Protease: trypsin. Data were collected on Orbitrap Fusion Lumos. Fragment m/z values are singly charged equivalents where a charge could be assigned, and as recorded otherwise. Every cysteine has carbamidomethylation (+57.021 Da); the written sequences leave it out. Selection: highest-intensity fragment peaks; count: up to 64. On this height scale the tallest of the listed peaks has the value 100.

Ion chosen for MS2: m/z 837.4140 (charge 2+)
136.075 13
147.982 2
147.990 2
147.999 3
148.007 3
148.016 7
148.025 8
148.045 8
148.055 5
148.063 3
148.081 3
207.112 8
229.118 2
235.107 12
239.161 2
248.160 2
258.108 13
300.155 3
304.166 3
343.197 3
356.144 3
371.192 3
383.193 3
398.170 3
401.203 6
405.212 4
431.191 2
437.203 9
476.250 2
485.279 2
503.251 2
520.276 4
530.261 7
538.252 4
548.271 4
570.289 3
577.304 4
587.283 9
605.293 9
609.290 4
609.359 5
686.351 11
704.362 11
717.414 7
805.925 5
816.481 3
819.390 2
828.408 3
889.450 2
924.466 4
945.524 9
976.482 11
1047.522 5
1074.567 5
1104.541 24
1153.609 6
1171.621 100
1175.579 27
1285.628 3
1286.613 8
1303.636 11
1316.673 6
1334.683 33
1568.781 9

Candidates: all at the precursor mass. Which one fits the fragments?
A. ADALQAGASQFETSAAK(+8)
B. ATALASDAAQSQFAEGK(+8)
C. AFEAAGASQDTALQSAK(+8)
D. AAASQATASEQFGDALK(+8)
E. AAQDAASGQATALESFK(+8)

The answer is A.

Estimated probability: 0.99
Peak labels:
y12 1175.579
y11 1104.541
b3 258.108
y13 1303.636
y9 976.482
y13-NH3 1286.613
y10 1047.522
int. DAL 300.155
b4 371.192
y13-H2O 1285.628
a4 343.197
precursor-H2O 2+ 828.408
b6 570.289
y5 485.279
y8 889.450